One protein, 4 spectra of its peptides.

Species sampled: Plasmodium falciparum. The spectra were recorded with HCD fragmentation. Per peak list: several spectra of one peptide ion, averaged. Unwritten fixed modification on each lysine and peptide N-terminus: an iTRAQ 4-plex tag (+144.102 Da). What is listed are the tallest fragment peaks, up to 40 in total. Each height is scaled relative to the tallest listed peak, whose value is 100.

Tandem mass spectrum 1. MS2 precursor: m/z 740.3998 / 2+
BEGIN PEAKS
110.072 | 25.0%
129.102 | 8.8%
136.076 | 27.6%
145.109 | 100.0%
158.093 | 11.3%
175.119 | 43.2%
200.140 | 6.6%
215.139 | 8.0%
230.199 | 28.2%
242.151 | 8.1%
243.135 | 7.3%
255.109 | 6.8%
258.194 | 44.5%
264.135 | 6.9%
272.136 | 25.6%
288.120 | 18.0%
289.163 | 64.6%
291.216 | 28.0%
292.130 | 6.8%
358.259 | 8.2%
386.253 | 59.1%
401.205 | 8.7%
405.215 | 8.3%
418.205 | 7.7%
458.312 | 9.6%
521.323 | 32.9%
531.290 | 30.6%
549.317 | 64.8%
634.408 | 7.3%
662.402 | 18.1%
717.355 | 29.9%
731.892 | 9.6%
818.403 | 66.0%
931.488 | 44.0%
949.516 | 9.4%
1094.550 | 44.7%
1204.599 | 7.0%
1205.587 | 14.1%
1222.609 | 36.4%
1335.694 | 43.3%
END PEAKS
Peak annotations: 175.119 [y(1)+ +R], 289.163 [y(2)+ +N], 418.205 [y(3)+ +E], 531.290 [y(4)+ +I], 717.355 [y(6)+ +GE], 818.403 [y(7)+ +T], 931.488 [y(8)+ +I], 1094.550 [y(9)+ +Y], 1222.609 [y(10)+ +Q], 258.194 [b(1)+ +L], 386.253 [b(2)+ +Q], 549.317 [b(3)+ +Y], 662.402 [b(4)+ +I], 949.516 [b(7)+ +TGE], 158.093 [y(1)-NH3+], 272.136 [y(2)-NH3+], 1204.599 [y(10)-H2O+], 1205.587 [y(10)-NH3+], 230.199 [a(1)+], 358.259 [a(2)+], 521.323 [a(3)+], 634.408 [a(4)+], 731.892 [precursor-NH3++], 215.139 [internal-IT], 243.135 [internal-EI], 264.135 [internal-QY-CO], 288.120 [internal-TGE], 292.130 [internal-QY], 401.205 [internal-ITGE], 405.215 [internal-QYI], 136.076 [immonium Y], 145.109 [cleaved tag]
Assignment: LQYITGEIENR
Confidence in the match: confident

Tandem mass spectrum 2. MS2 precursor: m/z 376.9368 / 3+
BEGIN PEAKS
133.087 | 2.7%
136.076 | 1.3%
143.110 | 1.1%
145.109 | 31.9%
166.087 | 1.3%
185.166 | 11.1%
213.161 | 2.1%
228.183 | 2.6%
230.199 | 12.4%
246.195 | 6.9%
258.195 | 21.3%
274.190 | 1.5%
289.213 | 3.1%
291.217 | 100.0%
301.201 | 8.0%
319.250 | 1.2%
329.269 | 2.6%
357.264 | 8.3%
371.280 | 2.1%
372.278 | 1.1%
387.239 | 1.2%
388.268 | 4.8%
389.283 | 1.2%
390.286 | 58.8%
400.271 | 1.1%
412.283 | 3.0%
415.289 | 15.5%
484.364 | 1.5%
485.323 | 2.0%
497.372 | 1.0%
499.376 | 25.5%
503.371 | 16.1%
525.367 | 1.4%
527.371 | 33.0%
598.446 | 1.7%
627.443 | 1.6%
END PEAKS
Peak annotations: 291.217 [y(1)+ +K], 390.286 [y(2)+ +V], 503.371 [y(3)+ +L], 258.195 [b(1)+ +L], 357.264 [b(2)+ +V], 527.371 [b(4)+ +GL], 274.190 [y(1)-NH3+], 372.278 [y(2)-H2O+], 230.199 [a(1)+], 329.269 [a(2)+], 499.376 [a(4)+], 185.166 [internal-LV-CO], 213.161 [internal-LV], 145.109 [cleaved tag]
Assignment: LVGLVLVK
Confidence in the match: confident

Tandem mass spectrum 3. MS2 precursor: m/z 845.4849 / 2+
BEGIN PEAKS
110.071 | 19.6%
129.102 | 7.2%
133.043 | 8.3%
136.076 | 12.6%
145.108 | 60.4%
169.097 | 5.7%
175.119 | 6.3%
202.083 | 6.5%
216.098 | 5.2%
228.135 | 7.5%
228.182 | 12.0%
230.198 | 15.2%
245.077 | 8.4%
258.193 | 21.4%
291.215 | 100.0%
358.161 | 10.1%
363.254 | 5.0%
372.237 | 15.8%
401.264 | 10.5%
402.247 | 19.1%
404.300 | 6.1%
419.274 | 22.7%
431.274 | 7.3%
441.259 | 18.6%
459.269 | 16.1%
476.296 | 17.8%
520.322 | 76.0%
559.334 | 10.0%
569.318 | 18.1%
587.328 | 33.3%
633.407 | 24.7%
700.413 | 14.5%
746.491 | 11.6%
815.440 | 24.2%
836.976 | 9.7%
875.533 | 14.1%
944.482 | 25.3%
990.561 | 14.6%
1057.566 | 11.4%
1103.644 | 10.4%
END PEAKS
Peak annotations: 291.215 [y(1)+ +K], 419.274 [y(2)+ +Q], 520.322 [y(3)+ +T], 633.407 [y(4)+ +I], 746.491 [y(5)+ +L], 875.533 [y(6)+ +E], 990.561 [y(7)+ +D], 1103.644 [y(8)+ +L], 258.193 [b(1)+ +L], 372.237 [b(2)+ +N], 459.269 [b(3)+ +S], 587.328 [b(4)+ +Q], 700.413 [b(5)+ +L], 815.440 [b(6)+ +D], 944.482 [b(7)+ +E], 1057.566 [b(8)+ +L], 401.264 [y(2)-H2O+], 402.247 [y(2)-NH3+], 441.259 [b(3)-H2O+], 569.318 [b(4)-H2O+], 230.198 [a(1)+], 431.274 [a(3)+], 559.334 [a(4)+], 836.976 [precursor-NH3++], 202.083 [internal-NS], 216.098 [internal-SQ], 245.077 [internal-DE], 358.161 [internal-LDE], 145.108 [cleaved tag]
Assignment: LNSQLDELITQK
Confidence in the match: confident

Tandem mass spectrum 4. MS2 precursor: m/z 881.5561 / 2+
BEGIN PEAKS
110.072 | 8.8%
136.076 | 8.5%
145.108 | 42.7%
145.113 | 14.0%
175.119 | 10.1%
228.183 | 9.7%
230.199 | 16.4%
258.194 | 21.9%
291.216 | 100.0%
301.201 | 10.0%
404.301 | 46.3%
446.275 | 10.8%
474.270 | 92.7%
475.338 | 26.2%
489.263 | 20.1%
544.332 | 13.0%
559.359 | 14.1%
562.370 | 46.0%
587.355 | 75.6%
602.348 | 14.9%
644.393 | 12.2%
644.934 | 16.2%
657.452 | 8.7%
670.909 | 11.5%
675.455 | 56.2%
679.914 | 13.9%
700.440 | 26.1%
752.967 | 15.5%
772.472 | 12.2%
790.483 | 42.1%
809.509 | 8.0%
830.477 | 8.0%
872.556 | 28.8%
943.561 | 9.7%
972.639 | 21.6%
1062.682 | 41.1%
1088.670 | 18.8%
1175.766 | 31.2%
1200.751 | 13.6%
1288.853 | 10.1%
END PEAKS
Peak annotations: 291.216 [y(1)+ +K], 404.301 [y(2)+ +L], 475.338 [y(3)+ +A], 562.370 [y(4)+ +S], 675.455 [y(5)+ +I], 790.483 [y(6)+ +D], 1062.682 [y(7)+ +K], 1175.766 [y(8)+ +I], 1288.853 [y(9)+ +I], 644.934 [y(9)++], 752.967 [y(11)++ +SE], 258.194 [b(1)+ +I], 474.270 [b(3)+ +SE], 587.355 [b(4)+ +I], 700.440 [b(5)+ +I], 972.639 [b(6)+ +K], 544.332 [b(7)++ +D], 1200.751 [b(8)+ +I], 644.393 [b(9)++ +S], 679.914 [b(10)++ +A], 772.472 [y(6)-H2O+], 670.909 [b(10)-H2O++], 230.199 [a(1)+], 446.275 [a(3)+], 559.359 [a(4)+], 872.556 [precursor-H2O++], 145.108 [cleaved tag]
Assignment: ISEIIKDISALK
Confidence in the match: confident

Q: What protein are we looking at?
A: Probable prefoldin subunit 6 (PFD6, Q8I3Y6).

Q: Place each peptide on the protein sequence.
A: ISEIIKDISALK (6-17), LNSQLDELITQK (23-34), LVGLVLVK (56-63), LQYITGEIENR (77-87).

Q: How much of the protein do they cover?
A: Coverage by residue: 43 of 119 (36%).